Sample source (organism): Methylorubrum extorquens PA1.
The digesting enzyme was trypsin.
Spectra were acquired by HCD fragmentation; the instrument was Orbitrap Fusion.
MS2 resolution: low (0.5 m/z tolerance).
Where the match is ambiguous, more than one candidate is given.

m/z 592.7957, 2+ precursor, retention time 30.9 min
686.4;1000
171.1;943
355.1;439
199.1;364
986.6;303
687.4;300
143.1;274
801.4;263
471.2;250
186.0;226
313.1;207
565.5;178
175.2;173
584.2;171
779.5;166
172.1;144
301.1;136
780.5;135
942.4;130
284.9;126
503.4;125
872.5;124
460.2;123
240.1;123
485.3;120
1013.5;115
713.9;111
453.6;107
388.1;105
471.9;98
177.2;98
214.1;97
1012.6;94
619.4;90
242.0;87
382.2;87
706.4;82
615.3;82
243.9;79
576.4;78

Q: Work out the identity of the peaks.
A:
mz,ion
175.2,y_1
460.2,y_4
686.4,y_6
801.4,y_7
872.5,y_8
986.6,y_9
199.1,b_2
313.1,b_3
171.1,a_2
687.4,y_6 isotope

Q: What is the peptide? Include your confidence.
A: VVNADPEIGDR (good, 90%)

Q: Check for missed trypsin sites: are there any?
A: Zero.

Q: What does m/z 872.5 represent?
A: The m/z 872.5 peak is y_8, meaning the last 8 residues (ADPEIGDR), charge 1+.

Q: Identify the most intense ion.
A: It is y_6 at m/z 686.4: the last 6 residues (PEIGDR), charge 1+.